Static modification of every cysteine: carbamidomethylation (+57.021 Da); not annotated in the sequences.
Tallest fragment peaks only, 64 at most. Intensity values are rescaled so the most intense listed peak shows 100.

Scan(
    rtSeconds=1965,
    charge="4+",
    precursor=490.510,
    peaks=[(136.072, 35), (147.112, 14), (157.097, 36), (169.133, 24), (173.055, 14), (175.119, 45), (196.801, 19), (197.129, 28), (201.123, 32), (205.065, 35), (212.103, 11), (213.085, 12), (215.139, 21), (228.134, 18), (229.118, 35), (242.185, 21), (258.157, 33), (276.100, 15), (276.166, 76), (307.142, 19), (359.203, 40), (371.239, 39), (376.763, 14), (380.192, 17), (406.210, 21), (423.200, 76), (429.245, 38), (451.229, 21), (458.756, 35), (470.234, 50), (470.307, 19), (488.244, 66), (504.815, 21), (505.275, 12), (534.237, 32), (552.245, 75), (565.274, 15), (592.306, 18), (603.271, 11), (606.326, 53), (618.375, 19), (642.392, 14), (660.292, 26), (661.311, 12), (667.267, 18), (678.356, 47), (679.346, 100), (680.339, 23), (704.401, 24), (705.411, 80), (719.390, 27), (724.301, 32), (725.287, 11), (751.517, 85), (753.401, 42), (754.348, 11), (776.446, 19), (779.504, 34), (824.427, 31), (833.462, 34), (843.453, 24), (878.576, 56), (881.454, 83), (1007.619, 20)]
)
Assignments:
175.119	y1
276.166	y2
423.200	y3
212.103	y3++
552.245	y4
667.267	y5
724.301	y6
242.185	b2
779.504	b7
878.576	b8
1007.619	b9
618.375	b11++
704.401	b13++
258.157	y2-H2O
359.203	y3-CH4SO
488.244	y4-CH4SO
534.237	y4-H2O
603.271	y5-CH4SO
660.292	y6-CH4SO
751.517	a7
470.307	internal KVKN
Candidate: IKVKNPVVELDGDEM[Oxidation]TR
Match confidence: 99%
Competing matches: none
Molecular formula: C83H143N23O29S; Monoisotopic mass: 1958.0143 Da; Bonds covered: 10 of 16; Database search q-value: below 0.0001; From protein: Isocitrate dehydrogenase [NADP] (SMACR_06282, A0A8S8ZWI8); Taxon: Sordaria macrospora; Observed mass: 1958.011 Da; Residues the ladder does not order: I1-K2, V3-V7, L10-D11

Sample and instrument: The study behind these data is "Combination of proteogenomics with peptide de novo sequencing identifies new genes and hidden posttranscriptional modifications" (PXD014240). The sample was obtained from Sordaria macrospora. Conditions of this sample: strain: R19027 (wild type); genotype: wild type; genome: PRJNA391581; material: mycelium; time: 7 days; medium: BMM liquid medium; method: trypsin digestion, pH 8. The proteins were cleaved with trypsin.